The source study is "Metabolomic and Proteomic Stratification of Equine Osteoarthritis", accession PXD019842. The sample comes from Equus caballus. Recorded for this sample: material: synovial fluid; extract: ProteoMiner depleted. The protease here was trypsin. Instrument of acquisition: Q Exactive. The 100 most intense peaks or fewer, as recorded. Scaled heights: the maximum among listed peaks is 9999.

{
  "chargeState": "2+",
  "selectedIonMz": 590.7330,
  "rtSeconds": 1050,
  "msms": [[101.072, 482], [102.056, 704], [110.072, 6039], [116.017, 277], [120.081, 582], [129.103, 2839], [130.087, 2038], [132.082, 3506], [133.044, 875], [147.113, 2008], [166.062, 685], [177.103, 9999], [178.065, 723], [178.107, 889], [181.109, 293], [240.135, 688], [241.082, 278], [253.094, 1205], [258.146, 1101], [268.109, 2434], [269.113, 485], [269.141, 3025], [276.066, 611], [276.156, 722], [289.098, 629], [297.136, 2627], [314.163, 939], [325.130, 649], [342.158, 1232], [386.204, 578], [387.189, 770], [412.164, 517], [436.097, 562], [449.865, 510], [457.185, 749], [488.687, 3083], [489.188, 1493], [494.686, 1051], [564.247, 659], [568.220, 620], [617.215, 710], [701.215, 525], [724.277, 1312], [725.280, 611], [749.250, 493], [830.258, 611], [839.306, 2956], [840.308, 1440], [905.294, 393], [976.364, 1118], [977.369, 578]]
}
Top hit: [+57.0215]-FHDC[+57.0215]C[+57.0215]QEK
Posterior probability: 85%
Not ruled out: none of these - 15%
Modifications: carbamidomethylation on the N-terminus, carbamidomethylation on C4 and carbamidomethylation on C5
Elemental formula: C47H69N15O17S2
Mass error: +6.5 ppm
Protein: Vitamin D-binding protein (GC, F6T0P6)
Location: 310-317
Neutral mass: 1179.451 Da
Peak labels:
ion	m/z
y1	147.11
y2	276.16
y4	564.25
y5	724.28
y6	839.31
y7	976.36
y7(2+)	488.69
b2	342.16
b3	457.19
b4	617.22
y1-H2O	129.10
y1-NH3	130.09
y2-H2O	258.15
y3-H2O	386.20
y3-NH3	387.19
a1	177.10
a2	314.16
int HD	253.09
int DC[+57.0215]	276.07
int C[+57.0215]Q	289.10
int DC[+57.0215]C[+57.0215]	436.10
imm Q	101.07
imm E	102.06
imm H	110.07
imm F	120.08
imm C(cam)	133.04
a1 13C	178.11
y7(2+) 13C	489.19
y5 13C	725.28
y6 13C	840.31
y7 13C	977.37